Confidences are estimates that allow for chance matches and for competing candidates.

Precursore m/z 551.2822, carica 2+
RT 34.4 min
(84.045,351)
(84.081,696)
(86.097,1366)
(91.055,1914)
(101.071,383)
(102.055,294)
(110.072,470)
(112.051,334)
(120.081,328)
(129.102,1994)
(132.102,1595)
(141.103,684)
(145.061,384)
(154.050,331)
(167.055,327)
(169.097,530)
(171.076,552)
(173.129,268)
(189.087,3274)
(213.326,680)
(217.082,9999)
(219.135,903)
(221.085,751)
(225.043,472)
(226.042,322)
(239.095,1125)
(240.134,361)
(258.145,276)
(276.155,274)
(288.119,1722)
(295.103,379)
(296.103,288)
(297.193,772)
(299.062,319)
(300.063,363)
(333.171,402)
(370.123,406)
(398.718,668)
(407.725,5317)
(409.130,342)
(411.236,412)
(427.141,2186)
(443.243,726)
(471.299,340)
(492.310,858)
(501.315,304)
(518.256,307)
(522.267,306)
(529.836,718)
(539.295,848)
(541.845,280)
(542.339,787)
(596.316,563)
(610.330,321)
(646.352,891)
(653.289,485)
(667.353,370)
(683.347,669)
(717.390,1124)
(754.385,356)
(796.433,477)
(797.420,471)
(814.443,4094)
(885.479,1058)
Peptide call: SEAPAKNGAGSL - almost certain, 99%
Modifications: none
Molecular formula: C45H76N14O18
Calculated mass: 1100.5462 Da
Precursor error: +3.3 ppm
Bond coverage: 8 of 11
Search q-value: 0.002
Residues whose order the peaks leave open: S1-E2, N7-A9
Fragment annotation: b2 (217.082); y9(2+) (407.725); y9 (814.443); a2 (189.087); b3 (288.119); y1 (132.102); L/I immonium (86.097); y8 (717.390); y10 (885.479); y2 (219.135); y7 (646.352); internal-PAKNGA (539.295); internal-PAK (297.193); y10(2+) (443.243); K-NH3 immonium (84.081); internal-AP-CO (141.103); y9-H2O(2+) (398.718); internal-AP (169.097); y9-H2O (796.433); y9-NH3 (797.420); internal-PAKN (411.236); internal-GS (145.061); internal-APA (240.134); E-H2O immonium (84.045); y6 (518.256); E immonium (102.055); y3-H2O (258.145); y3 (276.155)

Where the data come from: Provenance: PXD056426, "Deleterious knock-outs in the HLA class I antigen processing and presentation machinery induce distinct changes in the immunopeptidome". The sample was sourced from Homo sapiens. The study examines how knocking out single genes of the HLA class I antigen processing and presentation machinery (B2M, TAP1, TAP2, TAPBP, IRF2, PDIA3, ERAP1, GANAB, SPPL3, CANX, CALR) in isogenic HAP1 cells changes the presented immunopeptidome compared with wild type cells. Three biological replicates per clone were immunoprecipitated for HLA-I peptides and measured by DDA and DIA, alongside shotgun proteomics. Sample conditions: strain: HAP1; material: cultured cells; extract: HLA class I immunopeptides (W6/32 immunoprecipitation). Was there a digestion step? No, the peptides were measured without protease treatment. Mass spectrometer Q Exactive HF, fragmentation HCD.